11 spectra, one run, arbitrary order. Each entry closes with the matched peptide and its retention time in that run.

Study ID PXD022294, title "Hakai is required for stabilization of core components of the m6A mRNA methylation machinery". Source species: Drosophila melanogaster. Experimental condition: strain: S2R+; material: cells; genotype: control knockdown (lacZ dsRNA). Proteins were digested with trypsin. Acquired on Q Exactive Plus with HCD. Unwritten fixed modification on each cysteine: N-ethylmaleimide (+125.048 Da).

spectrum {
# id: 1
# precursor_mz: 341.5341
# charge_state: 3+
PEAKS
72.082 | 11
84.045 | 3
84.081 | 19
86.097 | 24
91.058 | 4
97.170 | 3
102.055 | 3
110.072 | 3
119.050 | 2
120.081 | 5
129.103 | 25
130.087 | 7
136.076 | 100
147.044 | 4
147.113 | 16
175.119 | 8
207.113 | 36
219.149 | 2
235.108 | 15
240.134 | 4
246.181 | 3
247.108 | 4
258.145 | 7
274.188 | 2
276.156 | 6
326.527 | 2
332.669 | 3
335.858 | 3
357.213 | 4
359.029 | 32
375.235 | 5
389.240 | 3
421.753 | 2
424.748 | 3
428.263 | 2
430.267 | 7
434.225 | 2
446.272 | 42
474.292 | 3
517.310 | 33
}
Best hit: YKEKDLVK (confidence 99%)
Fragment matches: 72.082 [immonium V]; 84.045 [immonium E-H2O]; 84.081 [immonium K-NH3]; 86.097 [immonium L/I]; 102.055 [immonium E]; 129.103 [y1-H2O]; 130.087 [y1-NH3]; 136.076 [immonium Y]; 147.113 [y1]; 246.181 [y2]; 332.669 [b5++]; 335.858 [p-NH3+++]; 357.213 [y6-H2O++]; 421.753 [y7-NH3++]; 430.267 [y7++]; 474.292 [y4]
RT (min): 25.2

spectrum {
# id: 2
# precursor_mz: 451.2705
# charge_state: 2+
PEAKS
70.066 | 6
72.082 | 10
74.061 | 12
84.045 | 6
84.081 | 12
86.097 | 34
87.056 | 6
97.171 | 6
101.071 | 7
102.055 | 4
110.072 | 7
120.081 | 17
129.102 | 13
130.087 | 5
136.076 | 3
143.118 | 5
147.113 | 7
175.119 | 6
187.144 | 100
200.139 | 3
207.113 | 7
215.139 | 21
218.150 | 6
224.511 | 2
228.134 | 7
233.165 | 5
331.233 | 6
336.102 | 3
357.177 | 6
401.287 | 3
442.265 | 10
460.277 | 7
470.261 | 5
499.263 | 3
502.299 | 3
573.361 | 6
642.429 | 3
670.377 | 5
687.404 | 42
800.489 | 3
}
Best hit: TLNLELAK (confidence 99%)
Fragment matches: 74.061 [a1]; 84.045 [immonium E-H2O]; 84.081 [immonium K-NH3]; 86.097 [immonium L/I]; 87.056 [immonium N]; 102.055 [immonium E]; 129.102 [y1-H2O]; 130.087 [y1-NH3]; 147.113 [y1]; 187.144 [a2]; 200.139 [y2-H2O]; 215.139 [b2]; 218.150 [y2]; 228.134 [internal LN]; 331.233 [y3]; 357.177 [internal NLE]; 442.265 [b4]; 460.277 [y4]; 470.261 [internal LNLE]; 573.361 [y5]; 670.377 [y6-NH3]; 687.404 [y6]; 800.489 [y7]
RT (min): 106.1

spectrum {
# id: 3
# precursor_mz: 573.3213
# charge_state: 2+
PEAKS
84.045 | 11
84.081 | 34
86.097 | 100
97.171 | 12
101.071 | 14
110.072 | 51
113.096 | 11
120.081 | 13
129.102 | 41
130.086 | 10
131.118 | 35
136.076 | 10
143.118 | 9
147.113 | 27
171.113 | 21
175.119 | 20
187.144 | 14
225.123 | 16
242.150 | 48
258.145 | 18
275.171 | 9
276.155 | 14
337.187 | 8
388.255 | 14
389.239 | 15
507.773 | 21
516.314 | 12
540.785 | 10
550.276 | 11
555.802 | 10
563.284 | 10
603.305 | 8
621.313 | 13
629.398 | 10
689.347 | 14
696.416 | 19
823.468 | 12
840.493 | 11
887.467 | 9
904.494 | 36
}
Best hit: LQQM[+15.9949]LQLQK (confidence 99%)
Fragment matches: 84.045 [immonium Q-NH3]; 84.081 [immonium K-NH3]; 86.097 [immonium L/I]; 101.071 [immonium Q]; 129.102 [y1-H2O]; 130.086 [y1-NH3]; 147.113 [y1]; 225.123 [b2-NH3]; 242.150 [b2]; 258.145 [y2-NH3]; 275.171 [y2]; 388.255 [y3]; 516.314 [y4]; 629.398 [y5]; 840.493 [y7-CH4SO]; 887.467 [y7-NH3]; 904.494 [y7]
RT (min): 72.2

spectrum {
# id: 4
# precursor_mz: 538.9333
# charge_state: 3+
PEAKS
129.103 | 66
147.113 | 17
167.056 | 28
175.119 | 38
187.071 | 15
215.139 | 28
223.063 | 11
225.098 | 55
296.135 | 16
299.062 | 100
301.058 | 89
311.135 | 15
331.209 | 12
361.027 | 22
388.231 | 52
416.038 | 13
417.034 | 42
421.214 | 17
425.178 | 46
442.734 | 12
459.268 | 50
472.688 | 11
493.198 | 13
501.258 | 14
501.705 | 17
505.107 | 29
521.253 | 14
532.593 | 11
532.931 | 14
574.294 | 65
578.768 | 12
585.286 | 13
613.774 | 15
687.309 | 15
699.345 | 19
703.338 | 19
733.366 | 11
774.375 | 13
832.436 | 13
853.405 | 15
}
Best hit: IKFHGEEAEDAGGVR (confidence 99%)
Fragment matches: 175.119 [y1]; 331.209 [y3]; 388.231 [y4]; 421.214 [b7++]; 459.268 [y5]; 521.253 [b9++]; 532.931 [p-H2O+++]; 574.294 [y6]; 578.768 [b10++]; 613.774 [y12++]; 687.309 [y13++]; 703.338 [y7]; 774.375 [y8]
RT (min): 60.3

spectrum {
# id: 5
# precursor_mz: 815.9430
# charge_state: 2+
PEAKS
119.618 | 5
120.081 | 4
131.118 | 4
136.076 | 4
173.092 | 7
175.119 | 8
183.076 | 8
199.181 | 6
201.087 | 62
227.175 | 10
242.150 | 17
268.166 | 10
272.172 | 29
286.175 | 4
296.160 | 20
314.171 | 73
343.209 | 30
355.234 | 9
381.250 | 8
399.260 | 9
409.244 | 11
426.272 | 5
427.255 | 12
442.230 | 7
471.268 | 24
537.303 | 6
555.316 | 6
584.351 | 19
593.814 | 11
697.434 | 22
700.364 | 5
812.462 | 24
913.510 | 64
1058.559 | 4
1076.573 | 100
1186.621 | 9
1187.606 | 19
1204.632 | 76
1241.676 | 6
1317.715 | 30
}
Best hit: EALLQYTDLLQAPR (confidence 99%)
Fragment matches: 136.076 [immonium Y]; 173.092 [a2]; 175.119 [y1]; 183.076 [b2-H2O]; 199.181 [internal LL-CO]; 201.087 [b2]; 227.175 [internal LL]; 242.150 [internal LQ]; 272.172 [y2]; 286.175 [a3]; 296.160 [b3-H2O]; 314.171 [b3]; 343.209 [y3]; 355.234 [internal LLQ]; 399.260 [a4]; 409.244 [b4-H2O]; 426.272 [internal ALLQ]; 427.255 [b4]; 471.268 [y4]; 537.303 [b5-H2O]; 555.316 [b5]; 584.351 [y5]; 593.814 [y10-H2O++]; 697.434 [y6]; 700.364 [b6-H2O]; 812.462 [y7]; 913.510 [y8]; 1058.559 [y9-H2O]; 1076.573 [y9]; 1186.621 [y10-H2O]; 1187.606 [y10-NH3]; 1204.632 [y10]; 1317.715 [y11]
RT (min): 192.1

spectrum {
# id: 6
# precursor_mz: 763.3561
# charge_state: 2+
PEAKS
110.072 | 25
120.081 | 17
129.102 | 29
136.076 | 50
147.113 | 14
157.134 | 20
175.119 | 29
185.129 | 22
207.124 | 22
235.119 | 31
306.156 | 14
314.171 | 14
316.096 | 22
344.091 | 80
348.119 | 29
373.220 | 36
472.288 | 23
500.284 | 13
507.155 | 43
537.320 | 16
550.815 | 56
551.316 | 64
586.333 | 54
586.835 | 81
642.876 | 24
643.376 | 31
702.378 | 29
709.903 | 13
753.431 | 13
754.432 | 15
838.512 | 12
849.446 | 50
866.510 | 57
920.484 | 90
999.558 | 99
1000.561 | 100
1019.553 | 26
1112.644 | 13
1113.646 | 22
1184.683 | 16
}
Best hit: DCYVAFTEVPTR (confidence 99%)
Fragment matches: 120.081 [immonium F]; 136.076 [immonium Y]; 175.119 [y1]; 316.096 [a2]; 344.091 [b2]; 373.220 [y3]; 472.288 [y4]; 507.155 [b3]; 702.378 [y6]; 849.446 [y7]; 920.484 [y8]; 1019.553 [y9]
RT (min): 164.3

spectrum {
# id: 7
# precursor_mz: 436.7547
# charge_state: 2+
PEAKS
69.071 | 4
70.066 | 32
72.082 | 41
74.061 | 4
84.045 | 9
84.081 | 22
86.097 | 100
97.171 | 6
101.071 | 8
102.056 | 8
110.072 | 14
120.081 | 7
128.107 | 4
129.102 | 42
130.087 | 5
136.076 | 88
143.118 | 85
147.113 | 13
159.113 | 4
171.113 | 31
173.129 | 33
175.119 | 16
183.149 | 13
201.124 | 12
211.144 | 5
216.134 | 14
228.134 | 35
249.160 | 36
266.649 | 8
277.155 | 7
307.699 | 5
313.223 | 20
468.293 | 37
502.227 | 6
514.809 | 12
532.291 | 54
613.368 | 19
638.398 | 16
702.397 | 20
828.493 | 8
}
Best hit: AVGIPIM[+15.9949]R (confidence 90%)
Fragment matches: 70.066 [immonium P]; 72.082 [immonium V]; 86.097 [immonium L/I]; 143.118 [a2]; 171.113 [b2]; 175.119 [y1]; 183.149 [internal IP-CO]; 211.144 [internal IP]; 228.134 [b3]; 266.649 [y4++]; 468.293 [y4-CH4SO]; 532.291 [y4]; 638.398 [y6-CH4SO]; 702.397 [y6]
RT (min): 88.3

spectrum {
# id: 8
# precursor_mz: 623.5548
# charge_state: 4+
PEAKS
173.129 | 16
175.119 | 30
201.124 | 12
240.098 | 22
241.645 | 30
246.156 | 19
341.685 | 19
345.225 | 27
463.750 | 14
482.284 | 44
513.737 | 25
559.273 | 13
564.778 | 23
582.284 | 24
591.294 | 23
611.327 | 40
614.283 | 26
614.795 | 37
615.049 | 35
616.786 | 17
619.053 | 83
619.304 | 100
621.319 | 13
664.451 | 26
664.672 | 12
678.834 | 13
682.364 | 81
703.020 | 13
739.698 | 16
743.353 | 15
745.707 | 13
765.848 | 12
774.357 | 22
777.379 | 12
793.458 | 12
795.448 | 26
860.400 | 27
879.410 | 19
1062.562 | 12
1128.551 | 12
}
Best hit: EQQNHLQKEDLSDMLAEHVAR (confidence 99%)
Fragment matches: 173.129 [internal LS-CO]; 175.119 [y1]; 201.124 [internal LS]; 240.098 [b2-H2O]; 241.645 [y4++]; 246.156 [y2]; 341.685 [y6++]; 345.225 [y3]; 463.750 [y8++]; 482.284 [y4]; 559.273 [b9-H2O++]; 564.778 [y10++]; 591.294 [y20++++]; 611.327 [y5]; 616.786 [b10-H2O++]; 619.053 [p-H2O++++]; 619.304 [p-NH3++++]; 621.319 [y11++]; 664.672 [y17+++]; 678.834 [y12++]; 682.364 [y6]; 743.353 [y13++]; 774.357 [b13-H2O++]; 795.448 [y7]; 860.400 [b7-H2O]; 1128.551 [y10]
RT (min): 118.1

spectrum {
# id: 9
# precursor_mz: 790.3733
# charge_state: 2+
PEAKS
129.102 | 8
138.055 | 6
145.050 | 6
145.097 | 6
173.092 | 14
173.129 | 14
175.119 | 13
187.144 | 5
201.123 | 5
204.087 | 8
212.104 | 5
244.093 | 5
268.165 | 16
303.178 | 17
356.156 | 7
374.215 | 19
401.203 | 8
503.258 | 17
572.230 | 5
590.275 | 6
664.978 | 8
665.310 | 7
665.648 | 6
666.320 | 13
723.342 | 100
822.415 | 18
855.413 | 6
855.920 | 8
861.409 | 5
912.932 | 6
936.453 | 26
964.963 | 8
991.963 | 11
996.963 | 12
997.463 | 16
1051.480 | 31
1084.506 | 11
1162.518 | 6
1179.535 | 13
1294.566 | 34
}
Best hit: ATLDQDNVGYEAGAR (confidence 99%)
Fragment matches: 145.097 [a2]; 173.092 [b2]; 175.119 [y1]; 244.093 [internal DQ]; 268.165 [b3-H2O]; 303.178 [y3]; 374.215 [y4]; 401.203 [b4]; 503.258 [y5]; 590.275 [y11++]; 666.320 [y6]; 723.342 [y7]; 822.415 [y8]; 936.453 [y9]; 1051.480 [y10]; 1162.518 [y11-NH3]; 1179.535 [y11]; 1294.566 [y12]
RT (min): 79.3

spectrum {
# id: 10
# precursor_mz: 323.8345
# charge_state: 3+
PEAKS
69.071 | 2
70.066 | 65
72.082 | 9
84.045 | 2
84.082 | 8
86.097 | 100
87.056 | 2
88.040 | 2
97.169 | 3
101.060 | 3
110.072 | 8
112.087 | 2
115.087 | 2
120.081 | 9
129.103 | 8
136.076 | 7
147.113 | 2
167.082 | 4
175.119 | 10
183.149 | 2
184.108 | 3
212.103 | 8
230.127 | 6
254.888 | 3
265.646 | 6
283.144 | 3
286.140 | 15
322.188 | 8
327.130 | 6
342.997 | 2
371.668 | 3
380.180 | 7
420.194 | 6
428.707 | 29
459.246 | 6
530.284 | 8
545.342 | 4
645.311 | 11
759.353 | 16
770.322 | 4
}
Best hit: LPNDAHFR (confidence 99%)
Fragment matches: 70.066 [immonium P]; 86.097 [immonium L/I]; 87.056 [immonium N]; 88.040 [immonium D]; 110.072 [immonium H]; 112.087 [immonium R-NH3]; 120.081 [immonium F]; 175.119 [y1]; 183.149 [a2]; 184.108 [internal PN-CO]; 212.103 [internal PN]; 230.127 [y3++]; 265.646 [y4++]; 286.140 [y7+++]; 322.188 [y2]; 327.130 [internal PND]; 371.668 [y6-NH3++]; 380.180 [y6++]; 420.194 [y7-NH3++]; 428.707 [y7++]; 459.246 [y3]; 530.284 [y4]; 645.311 [y5]; 759.353 [y6]
RT (min): 52.5

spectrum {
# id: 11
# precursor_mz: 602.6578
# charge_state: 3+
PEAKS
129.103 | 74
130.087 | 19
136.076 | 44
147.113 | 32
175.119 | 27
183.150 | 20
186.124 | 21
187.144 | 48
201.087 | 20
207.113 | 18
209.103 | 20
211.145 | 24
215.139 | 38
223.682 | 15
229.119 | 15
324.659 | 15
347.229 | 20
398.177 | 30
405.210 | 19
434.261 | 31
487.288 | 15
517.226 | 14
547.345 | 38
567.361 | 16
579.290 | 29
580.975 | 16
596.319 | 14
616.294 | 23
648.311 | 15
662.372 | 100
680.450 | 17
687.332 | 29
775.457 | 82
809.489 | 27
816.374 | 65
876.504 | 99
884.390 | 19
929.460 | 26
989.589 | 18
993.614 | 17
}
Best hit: HAGEIASM[+15.9949]ALELLHAVK (confidence 99%)
Fragment matches: 129.103 [y1-H2O]; 130.087 [y1-NH3]; 147.113 [y1]; 209.103 [b2]; 324.659 [b7-H2O++]; 398.177 [b8-H2O++]; 567.361 [y5]; 579.290 [b6]; 648.311 [b7-H2O]; 680.450 [y6]; 809.489 [y7]; 884.390 [b9]; 993.614 [y9]
Likely interfering peptide: GKDSEVAELTIDLSSLK [z=3] - 186.124 [b2]; 347.229 [y3]; 434.261 [y4]; 517.226 [b5]; 547.345 [y5]; 616.294 [b6]; 662.372 [y6]; 687.332 [b7]; 775.457 [y7]; 816.374 [b8]; 876.504 [y8]; 929.460 [b9]; 989.589 [y9]
RT (min): 177.7